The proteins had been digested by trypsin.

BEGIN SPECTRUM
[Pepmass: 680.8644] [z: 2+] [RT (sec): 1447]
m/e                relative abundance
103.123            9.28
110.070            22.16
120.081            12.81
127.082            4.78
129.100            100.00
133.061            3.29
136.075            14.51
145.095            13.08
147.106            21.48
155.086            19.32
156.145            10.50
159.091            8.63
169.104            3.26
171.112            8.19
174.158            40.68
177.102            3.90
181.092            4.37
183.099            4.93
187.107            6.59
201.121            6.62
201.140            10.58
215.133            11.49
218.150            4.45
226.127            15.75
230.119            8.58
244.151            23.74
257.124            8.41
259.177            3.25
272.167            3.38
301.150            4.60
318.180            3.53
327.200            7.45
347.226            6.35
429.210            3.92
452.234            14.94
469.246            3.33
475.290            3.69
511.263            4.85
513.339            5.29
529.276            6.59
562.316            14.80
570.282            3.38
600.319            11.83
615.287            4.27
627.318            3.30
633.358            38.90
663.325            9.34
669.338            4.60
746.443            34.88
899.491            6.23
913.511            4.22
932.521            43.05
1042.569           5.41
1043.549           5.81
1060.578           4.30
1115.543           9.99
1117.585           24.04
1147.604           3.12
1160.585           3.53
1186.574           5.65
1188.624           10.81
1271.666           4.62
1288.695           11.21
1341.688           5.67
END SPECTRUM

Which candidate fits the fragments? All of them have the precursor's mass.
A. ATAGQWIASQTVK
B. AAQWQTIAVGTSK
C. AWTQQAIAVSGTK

ATAGQWIASQTVK, labeled A. Counting the matched b and y ions gives 13 for A, 1 for B and 3 for C.

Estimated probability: 99%
Peak labels: 932.521 is y(8) | 633.358 is y(6) | 746.443 is y(7) | 1117.585 is y(10) | 562.316 is y(5) | 145.095 is a(2) | 1188.624 is y(11) | 1115.543 is b(11) | 159.091 is imm W | 257.124 is AGQ internal | 347.226 is y(3) | 1043.549 is y(9)-NH3 | 1042.569 is y(9)-H2O | 1271.666 is y(12)-H2O | 301.150 is b(4) | 1060.578 is y(9) | 615.287 is b(6) | 429.210 is b(5) | 475.290 is y(4)